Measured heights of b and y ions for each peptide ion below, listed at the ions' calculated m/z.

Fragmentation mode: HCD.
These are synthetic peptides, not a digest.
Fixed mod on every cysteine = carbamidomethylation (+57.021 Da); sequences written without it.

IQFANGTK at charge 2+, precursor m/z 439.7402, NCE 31
147.1128 6 y1
242.1499 32 b2
248.1605 6 y2
305.1819 18 y3
383.1981 2 y7^2
389.2183 1 b3
419.2249 23 y4
490.2620 27 y5
637.3304 100 y6
765.3890 19 y7

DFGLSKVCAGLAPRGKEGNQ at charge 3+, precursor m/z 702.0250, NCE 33
147.0764 98 y1
261.1194 5 y2
263.1026 51 b2
320.1241 100 b3
433.2082 12 b4
443.2305 6 y8^2
478.7491 5 y9^2
520.2402 9 b5
563.8018 7 y11^2
599.3204 12 y12^2
679.3357 30 y13^2
728.8699 40 y14^2
747.4036 12 b7
788.4009 6 y7
792.9174 21 y15^2
829.4458 7 b16^2
836.4334 38 y16^2
885.4537 29 y8
921.4861 23 y18^2
922.4778 19 b18^2
956.4908 23 y9
978.4713 6 b9
1035.4928 10 b10
1069.5748 6 y10
1126.5963 16 y11
1197.6334 14 y12
1357.6641 11 y13

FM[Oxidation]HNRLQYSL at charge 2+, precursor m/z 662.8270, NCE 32
110.0706 16 H immonium
132.1019 11 y1
219.1339 38 y2
295.1111 17 b2
351.6606 9 b5^2
382.1973 11 y3
408.2027 20 b6^2
472.2320 78 b7^2
515.7751 34 y8^2
553.7637 22 b8^2
702.3140 11 b5
779.4410 13 y6
815.3981 14 b6
893.4839 48 y7
943.4567 33 b7
1030.5428 100 y8

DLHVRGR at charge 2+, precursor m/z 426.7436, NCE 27
175.1190 6 y1
229.1183 1 b2
232.1404 3 y2
312.6881 15 y5^2
366.1772 7 b3
369.2301 100 y6^2
388.2415 2 y3
487.3099 4 y4
621.3467 2 b5
624.3688 2 y5
678.3682 3 b6

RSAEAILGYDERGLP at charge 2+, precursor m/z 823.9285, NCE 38
116.0706 30 y1
229.1547 3 y2
244.1404 4 b2
315.1775 5 b3
371.2163 2 b7^2
399.7271 2 b8^2
442.2773 18 y4
444.2201 21 b4
515.2573 10 b5
571.3198 100 y5
628.3413 19 b6
681.3441 32 b12^2
686.3468 3 y6
709.8548 13 b13^2
741.4254 15 b7
766.3968 12 b14^2
798.4468 13 b8
849.4101 3 y7
906.4316 15 y8
961.5101 10 b9
1019.5156 18 y9
1076.5371 91 b10
1132.5997 9 y10
1203.6368 16 y11
1205.5797 13 b11
1332.6794 4 y12
1403.7166 7 y13
1490.7485 10 y14

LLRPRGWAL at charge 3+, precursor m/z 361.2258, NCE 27
132.1019 28 y1
203.1390 3 y2
318.7188 3 b5^2
347.2296 7 b6^2
383.2765 1 b3
428.2510 5 y7^2
440.2692 34 b7^2
475.7878 100 b8^2
484.7931 19 y8^2
879.5312 4 b7

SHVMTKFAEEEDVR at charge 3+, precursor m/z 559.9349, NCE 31
175.1190 13 y1
195.1108 1 y3^2
225.0982 100 b2
274.1874 33 y2
324.1666 33 b3
389.2143 7 y3
416.2127 4 b7^2
451.7313 4 b8^2
455.2071 6 b4
497.7274 1 y8^2
516.2526 4 b9^2
518.2569 15 y4
556.2548 7 b5
561.7749 14 y9^2
580.7739 1 b10^2
612.2988 16 y10^2
647.2995 25 y5
677.8190 21 y11^2
684.3497 4 b6
702.8087 6 b12^2
727.3532 39 y12^2
776.3421 24 y6
847.3792 38 y7
902.4553 1 b8
994.4476 28 y8
1122.5426 4 y9
1223.5902 4 y10

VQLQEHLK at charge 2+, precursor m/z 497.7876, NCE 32
147.1128 10 y1
228.1343 55 b2
260.1969 7 y2
341.2183 4 b3
384.2242 3 y6^2
397.2558 16 y3
448.2534 7 y7^2
526.2984 14 y4
654.3569 22 y5
735.3784 3 b6
767.4410 100 y6
848.4625 2 b7
895.4996 11 y7

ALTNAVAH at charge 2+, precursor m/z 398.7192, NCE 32
156.0768 100 y1
185.1284 34 b2
227.1139 92 y2
286.1761 3 b3
306.6586 2 y6^2
326.1823 23 y3
397.2194 24 y4
400.2191 2 b4
511.2623 20 y5
612.3100 43 y6
725.3940 2 y7

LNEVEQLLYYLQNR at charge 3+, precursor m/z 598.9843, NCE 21
175.1190 2 y1
209.1139 1 y3^2
228.1343 8 b2
265.6559 5 y4^2
289.1619 11 y2
347.1876 19 y5^2
357.1768 11 b3
417.2205 41 y3
428.7192 33 y6^2
456.2453 4 b4
485.2613 9 y7^2
530.3045 51 y4
541.8033 1 y8^2
585.2878 4 b5
605.8326 2 y9^2
670.3539 2 y10^2
693.3679 79 y5
713.3464 30 b6
719.8881 1 y11^2
784.4094 2 y12^2
826.4305 65 b7
856.4312 100 y6
939.5146 35 b8
969.5153 16 y7
1082.5994 2 y8
1102.5779 18 b9
1265.6412 6 b10